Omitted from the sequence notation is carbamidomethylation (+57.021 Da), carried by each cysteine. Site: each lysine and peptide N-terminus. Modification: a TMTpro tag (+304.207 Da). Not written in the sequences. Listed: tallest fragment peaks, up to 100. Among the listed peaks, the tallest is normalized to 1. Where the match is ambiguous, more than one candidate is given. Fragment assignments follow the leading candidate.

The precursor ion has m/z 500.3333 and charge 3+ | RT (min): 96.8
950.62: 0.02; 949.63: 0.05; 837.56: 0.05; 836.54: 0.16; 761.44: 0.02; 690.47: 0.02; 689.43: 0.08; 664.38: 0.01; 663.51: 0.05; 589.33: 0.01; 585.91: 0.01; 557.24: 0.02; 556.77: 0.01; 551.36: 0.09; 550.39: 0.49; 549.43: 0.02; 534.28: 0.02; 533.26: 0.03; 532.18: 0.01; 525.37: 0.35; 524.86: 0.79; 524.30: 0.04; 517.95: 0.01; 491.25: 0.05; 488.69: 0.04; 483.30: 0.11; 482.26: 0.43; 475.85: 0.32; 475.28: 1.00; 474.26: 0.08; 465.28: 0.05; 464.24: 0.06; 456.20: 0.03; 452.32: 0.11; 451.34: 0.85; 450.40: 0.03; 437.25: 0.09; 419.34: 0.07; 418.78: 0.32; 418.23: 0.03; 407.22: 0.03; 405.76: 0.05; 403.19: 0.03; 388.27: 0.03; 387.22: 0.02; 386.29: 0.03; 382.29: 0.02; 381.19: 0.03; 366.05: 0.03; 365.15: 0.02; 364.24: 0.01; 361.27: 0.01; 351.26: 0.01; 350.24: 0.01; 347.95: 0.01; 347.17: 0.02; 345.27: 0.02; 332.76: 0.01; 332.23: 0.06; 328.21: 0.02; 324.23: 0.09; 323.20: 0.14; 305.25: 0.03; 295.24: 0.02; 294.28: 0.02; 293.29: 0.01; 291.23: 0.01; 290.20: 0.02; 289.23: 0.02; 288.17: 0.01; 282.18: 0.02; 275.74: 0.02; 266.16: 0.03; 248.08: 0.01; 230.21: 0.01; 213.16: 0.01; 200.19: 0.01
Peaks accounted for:
y2 2+: 275.74
y3 2+: 332.23
y4 2+: 405.76
b5 2+: 418.78
y1: 451.34
y1 iso1: 452.32
b6 2+ or b2: 475.28
b7 2+: 524.86
y2: 550.39
y2 iso1: 551.36
y3: 663.51
y3 iso1: 664.38
b4: 689.43
b4 iso1: 690.47
b5: 836.54
b5 iso1: 837.56
b6: 949.63
b6 iso1: 950.62
Call: VATLFLVK, probability 0.98
Mods: only the fixed ones; Mass error: +0.1 ppm; Backbone bonds with an ion: 4 of 7; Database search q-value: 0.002; From protein: Putative integral membrane ATPase (KY5_3620, A0A291QAQ9); Species: Streptomyces formicae; Residues whose order the peaks leave open: V1-L4

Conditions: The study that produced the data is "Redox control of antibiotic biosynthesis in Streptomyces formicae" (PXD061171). The sample analysed here came from Streptomyces formicae. Conditions of this sample: material: whole-cell biomass; medium: SFM agar; time: 5 days growth. The digestion used trypsin. Precursors were fragmented using CID; instrument: Orbitrap Eclipse. MS2 resolution: low (0.5 m/z tolerance).